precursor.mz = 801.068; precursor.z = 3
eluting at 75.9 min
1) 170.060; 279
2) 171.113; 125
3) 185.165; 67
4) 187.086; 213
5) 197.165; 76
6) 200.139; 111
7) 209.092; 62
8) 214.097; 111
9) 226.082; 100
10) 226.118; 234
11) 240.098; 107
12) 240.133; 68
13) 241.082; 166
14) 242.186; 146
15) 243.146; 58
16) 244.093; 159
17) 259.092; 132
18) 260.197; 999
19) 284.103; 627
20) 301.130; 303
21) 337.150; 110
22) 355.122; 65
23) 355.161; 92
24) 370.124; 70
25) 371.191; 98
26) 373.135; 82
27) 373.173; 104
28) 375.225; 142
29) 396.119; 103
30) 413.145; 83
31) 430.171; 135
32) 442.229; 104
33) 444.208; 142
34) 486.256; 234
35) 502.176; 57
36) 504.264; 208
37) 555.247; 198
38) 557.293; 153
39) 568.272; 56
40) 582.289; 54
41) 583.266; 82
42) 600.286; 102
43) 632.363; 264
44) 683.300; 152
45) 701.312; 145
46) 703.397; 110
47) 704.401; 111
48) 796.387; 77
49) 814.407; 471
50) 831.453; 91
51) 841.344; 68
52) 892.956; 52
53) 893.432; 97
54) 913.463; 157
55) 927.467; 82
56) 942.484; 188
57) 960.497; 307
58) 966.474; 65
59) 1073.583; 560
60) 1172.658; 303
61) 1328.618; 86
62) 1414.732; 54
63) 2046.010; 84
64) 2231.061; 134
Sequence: GIWNEEEENKVIEQAKEDIK [99%]
PTMs: none
Monoisotopic mass: 2400.1809 Da
Cleavages seen: 11 of 19
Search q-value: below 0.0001
From protein: Pyruvate dehydrogenase E1 component subunit alpha (pdhA, A0A0B6ALP0)
Protein positions: 310-329
Precursor neutral mass: 2400.182 Da
Stretches of unproven order: G1-I2, W3-E5, E6-K10, I19-K20
Fragment assignments:
y2 260.197
y3 375.225
y4 504.264
y5 632.363
y6 703.397
y7 831.453
y8 960.497
y9 1073.583
y10 1172.658
y18 2231.061
b2 171.113
b5 600.286
b11 1328.618
y2-18 242.186
y4-18 486.256
y8-18 942.484
y15-17^2+ 892.956
b7-17 841.344
int NEE-18 355.122
int KED-18 355.161
int IEQ 371.191
int NEE 373.135
int KED 373.173
int WNE 430.171
int IEQA 442.229
int AKED 444.208
int NEEE 502.176

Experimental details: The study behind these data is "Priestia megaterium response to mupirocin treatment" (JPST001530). Source species: Priestia megaterium NBRC 15308 = ATCC 14581. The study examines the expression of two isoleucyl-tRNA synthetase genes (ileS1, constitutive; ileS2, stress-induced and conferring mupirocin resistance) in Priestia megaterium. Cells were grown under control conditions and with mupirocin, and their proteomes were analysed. Cleavage enzyme: trypsin. The instrument used was Q Exactive.